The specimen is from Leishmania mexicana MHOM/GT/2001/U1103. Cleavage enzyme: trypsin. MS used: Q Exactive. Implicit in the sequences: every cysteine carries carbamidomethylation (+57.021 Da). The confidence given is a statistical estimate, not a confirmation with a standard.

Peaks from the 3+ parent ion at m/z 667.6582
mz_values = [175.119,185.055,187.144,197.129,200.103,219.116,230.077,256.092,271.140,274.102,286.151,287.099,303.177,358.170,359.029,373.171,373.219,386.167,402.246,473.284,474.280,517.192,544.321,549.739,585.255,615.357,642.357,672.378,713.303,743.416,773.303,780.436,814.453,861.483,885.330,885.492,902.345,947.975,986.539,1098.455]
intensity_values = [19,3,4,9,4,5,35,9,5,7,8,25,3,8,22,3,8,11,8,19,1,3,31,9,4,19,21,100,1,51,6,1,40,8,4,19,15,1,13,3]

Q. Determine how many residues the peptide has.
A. 21 residues in total.

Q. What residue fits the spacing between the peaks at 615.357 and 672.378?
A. The distance between the peaks is 57.021, which fits the residue mass of glycine (G), 57.021.

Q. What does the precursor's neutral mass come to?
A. Neutral mass = 3 × (m/z − 1.00728) = 1999.953 Da.

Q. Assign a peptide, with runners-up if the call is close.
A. NDGVSDNAELTAAAGAAAVQR
Match probability: 99%

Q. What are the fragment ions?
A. 672.38 is y7, 743.42 is y8, 814.45 is y9, 230.08 is b2, 544.32 is y5, 287.10 is b3, 885.49 is y10, 615.36 is y6, 473.28 is y4, 175.12 is y1, 902.35 is b9, 986.54 is y11, 386.17 is b4, 402.25 is y3, 358.17 is a4, 286.15 is y2-NH3, 773.30 is b8, 271.14 is AAAG internal, 885.33 is b9-NH3, 200.10 is AAG internal, 303.18 is y2